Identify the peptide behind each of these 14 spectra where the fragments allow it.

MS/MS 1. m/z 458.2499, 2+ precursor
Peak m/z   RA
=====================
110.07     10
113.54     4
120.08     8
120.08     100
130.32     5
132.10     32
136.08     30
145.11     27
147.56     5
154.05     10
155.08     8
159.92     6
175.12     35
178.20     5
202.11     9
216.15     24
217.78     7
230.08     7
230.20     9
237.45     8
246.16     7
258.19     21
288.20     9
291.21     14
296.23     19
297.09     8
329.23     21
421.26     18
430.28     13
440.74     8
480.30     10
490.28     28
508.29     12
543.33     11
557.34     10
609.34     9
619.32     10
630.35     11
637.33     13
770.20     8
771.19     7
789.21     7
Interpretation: no peptide assigned

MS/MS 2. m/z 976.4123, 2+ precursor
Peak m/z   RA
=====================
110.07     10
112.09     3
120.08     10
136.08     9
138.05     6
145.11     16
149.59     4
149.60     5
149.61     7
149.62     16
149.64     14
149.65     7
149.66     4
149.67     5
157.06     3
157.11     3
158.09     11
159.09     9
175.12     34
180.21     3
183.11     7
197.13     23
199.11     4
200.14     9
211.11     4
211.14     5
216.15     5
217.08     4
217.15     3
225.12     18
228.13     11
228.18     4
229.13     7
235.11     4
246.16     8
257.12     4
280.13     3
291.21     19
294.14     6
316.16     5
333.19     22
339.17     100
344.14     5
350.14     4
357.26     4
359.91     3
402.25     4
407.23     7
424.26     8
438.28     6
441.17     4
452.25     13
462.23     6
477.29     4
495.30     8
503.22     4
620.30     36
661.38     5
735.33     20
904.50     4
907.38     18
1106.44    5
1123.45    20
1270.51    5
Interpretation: unknown

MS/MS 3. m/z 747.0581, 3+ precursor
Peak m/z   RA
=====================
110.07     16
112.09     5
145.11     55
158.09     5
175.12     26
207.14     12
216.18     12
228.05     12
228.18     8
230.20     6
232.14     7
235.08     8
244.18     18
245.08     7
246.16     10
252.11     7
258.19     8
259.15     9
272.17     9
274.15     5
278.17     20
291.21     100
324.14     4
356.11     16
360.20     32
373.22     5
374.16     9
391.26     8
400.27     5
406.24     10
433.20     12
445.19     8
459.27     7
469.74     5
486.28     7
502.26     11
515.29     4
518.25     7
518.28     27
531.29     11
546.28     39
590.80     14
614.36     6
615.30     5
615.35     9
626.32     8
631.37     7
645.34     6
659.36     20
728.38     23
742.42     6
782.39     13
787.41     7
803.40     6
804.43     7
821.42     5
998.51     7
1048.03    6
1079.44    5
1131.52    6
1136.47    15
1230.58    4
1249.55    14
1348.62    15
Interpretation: [+144.1021]-VSQSTSSLVDTSVSTTSRPR (confidence 0.90)
Assigned peaks: {"tag ion": 145.11, "y1": 175.12, "b1": 244.18, "a1": 216.18, "y2": 272.17, "y7": 804.43, "y19++": 998.51, "y7-NH3": 787.41, "b3": 459.27, "b7-H2O": 803.40, "y1-NH3": 158.09, "immonium R-NH3": 112.09, "b7": 821.42, "y4": 515.29}

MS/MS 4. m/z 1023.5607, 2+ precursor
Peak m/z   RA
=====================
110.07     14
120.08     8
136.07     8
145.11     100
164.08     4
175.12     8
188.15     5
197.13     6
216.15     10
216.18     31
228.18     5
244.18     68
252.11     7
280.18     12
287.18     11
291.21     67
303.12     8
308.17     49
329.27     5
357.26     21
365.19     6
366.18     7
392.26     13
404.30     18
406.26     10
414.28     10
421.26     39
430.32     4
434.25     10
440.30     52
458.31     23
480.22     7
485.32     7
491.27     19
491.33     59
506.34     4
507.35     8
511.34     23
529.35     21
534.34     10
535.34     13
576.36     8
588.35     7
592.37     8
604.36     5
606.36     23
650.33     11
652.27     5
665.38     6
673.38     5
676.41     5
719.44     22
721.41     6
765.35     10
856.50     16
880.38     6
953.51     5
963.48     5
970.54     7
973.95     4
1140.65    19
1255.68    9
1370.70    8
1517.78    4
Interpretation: unidentified

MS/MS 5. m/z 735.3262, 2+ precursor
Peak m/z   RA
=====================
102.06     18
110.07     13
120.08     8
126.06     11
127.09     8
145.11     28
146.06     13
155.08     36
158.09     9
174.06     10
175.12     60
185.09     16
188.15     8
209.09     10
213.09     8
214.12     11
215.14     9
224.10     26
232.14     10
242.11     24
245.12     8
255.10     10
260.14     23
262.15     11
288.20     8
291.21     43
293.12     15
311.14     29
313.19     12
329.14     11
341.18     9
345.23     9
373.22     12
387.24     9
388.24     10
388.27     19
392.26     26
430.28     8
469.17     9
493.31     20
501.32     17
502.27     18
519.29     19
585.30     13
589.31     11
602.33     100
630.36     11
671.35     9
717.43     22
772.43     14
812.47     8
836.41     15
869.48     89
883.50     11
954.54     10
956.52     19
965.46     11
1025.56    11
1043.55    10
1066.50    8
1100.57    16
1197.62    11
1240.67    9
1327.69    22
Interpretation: [+42.0106]-METTESTEGSLSR (confidence 0.85)
Assigned peaks: {"y1": 175.12, "y5": 519.29, "y5-NH3": 502.27, "immonium E": 102.06, "y8": 836.41, "a1": 146.06, "y9": 965.46, "y2": 262.15, "b1": 174.06, "y1-NH3": 158.09, "y2-NH3": 245.12, "y10": 1066.50}

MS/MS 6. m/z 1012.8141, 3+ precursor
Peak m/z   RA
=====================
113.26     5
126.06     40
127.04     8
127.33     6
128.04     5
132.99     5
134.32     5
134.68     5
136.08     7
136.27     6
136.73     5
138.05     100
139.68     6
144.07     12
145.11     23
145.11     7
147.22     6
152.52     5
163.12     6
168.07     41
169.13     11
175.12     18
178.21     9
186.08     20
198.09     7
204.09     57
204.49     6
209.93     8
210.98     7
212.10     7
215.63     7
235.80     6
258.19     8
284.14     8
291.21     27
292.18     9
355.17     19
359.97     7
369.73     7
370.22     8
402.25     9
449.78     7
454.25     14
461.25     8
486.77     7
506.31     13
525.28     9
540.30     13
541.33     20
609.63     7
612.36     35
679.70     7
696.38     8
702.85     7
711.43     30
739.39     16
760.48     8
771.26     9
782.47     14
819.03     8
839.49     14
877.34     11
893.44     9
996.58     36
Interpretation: unassigned

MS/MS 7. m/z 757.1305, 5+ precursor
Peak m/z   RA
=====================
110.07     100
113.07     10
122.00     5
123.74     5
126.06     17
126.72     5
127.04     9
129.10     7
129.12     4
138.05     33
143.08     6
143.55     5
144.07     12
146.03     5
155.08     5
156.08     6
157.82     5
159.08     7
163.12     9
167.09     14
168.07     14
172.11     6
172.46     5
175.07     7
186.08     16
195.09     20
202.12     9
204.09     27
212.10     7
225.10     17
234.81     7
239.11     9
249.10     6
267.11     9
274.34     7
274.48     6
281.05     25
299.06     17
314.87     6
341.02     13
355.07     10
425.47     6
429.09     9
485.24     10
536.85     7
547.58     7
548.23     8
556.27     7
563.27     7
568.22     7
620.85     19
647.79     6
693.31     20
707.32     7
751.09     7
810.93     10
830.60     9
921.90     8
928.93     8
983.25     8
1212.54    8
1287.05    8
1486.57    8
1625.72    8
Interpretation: unidentified

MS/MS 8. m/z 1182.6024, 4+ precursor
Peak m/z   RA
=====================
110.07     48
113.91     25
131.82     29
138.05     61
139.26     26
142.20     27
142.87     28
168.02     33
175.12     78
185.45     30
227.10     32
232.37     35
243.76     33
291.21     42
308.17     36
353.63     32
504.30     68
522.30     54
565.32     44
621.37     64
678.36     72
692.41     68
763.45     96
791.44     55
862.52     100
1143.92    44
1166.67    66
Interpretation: no peptide assigned

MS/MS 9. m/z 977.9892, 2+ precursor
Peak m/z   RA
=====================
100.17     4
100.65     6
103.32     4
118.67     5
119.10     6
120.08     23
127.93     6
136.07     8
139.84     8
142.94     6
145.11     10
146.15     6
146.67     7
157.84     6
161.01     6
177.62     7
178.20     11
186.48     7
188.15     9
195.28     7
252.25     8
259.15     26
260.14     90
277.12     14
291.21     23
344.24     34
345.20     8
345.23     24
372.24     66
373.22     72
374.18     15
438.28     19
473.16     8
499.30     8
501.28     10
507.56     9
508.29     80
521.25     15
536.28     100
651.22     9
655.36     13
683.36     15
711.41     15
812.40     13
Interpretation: unidentified

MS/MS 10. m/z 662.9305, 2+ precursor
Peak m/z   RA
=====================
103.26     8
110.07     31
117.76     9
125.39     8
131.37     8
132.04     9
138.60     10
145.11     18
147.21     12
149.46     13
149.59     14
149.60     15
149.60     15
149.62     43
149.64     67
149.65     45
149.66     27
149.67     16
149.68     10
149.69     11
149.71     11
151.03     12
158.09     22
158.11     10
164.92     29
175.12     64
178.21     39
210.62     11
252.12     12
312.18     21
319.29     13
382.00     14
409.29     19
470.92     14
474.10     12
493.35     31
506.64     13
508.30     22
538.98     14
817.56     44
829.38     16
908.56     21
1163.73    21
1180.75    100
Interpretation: [+144.1021]-K[+144.1021]K[+144.1021]QPVHR (confidence 0.55)
Assigned peaks: {"y1": 175.12, "b3": 817.56, "immonium H": 110.07, "y4": 508.30, "y1-NH3": 158.09, "y2": 312.18, "y6": 908.56, "tag ion": 145.11}

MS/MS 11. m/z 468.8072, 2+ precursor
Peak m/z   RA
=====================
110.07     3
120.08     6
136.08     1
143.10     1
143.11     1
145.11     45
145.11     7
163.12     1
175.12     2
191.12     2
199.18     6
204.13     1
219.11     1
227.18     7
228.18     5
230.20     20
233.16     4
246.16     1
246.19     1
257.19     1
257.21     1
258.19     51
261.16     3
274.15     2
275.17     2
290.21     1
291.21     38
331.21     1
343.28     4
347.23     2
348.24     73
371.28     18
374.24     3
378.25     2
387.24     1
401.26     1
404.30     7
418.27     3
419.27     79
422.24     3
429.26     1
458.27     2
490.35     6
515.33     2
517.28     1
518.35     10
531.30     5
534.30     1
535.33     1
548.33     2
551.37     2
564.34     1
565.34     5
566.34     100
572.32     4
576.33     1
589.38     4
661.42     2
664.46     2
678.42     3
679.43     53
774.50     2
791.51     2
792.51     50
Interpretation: not identified

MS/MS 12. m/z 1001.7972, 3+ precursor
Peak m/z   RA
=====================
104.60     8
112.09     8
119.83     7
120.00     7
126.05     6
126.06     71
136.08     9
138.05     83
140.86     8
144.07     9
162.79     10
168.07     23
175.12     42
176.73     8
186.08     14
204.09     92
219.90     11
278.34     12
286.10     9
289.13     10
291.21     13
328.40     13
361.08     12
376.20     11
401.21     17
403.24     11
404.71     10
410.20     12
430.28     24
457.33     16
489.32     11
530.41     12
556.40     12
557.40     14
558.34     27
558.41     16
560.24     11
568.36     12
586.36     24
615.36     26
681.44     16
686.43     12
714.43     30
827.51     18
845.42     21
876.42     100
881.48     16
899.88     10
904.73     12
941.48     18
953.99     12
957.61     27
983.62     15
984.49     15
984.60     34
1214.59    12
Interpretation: unknown

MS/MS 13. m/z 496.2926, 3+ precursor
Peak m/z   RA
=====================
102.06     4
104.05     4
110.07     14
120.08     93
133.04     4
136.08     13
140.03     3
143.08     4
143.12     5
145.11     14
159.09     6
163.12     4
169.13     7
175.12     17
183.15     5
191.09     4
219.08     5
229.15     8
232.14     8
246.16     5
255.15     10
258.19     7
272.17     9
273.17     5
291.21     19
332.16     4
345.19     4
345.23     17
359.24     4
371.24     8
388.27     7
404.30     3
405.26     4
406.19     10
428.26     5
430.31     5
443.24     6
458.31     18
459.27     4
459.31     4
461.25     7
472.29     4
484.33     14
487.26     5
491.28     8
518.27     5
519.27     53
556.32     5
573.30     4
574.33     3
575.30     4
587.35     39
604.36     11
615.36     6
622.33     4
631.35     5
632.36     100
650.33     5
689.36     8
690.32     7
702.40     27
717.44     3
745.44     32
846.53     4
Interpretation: no confident match

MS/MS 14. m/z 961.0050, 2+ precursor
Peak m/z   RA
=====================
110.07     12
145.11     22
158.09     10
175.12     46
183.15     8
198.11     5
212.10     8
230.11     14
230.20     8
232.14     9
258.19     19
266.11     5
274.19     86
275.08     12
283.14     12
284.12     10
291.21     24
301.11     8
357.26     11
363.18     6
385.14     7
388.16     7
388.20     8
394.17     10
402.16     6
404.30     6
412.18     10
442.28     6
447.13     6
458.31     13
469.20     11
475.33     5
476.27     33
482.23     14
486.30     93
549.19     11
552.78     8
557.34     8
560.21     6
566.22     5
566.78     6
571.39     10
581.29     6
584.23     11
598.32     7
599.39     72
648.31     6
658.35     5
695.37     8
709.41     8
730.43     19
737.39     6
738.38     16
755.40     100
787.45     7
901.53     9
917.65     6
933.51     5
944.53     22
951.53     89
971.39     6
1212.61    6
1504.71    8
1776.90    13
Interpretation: no reliable match

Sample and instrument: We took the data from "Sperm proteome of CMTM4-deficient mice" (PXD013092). The biological material was derived from Mus musculus. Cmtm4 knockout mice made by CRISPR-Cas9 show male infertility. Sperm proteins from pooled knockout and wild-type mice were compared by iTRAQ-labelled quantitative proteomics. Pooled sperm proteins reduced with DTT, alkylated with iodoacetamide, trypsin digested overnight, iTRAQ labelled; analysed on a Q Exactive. Sample conditions: material: sperm; itraq mix: Cmtm4 knockout and wild type. Digested with trypsin. The experiment used Q Exactive as its mass spectrometer.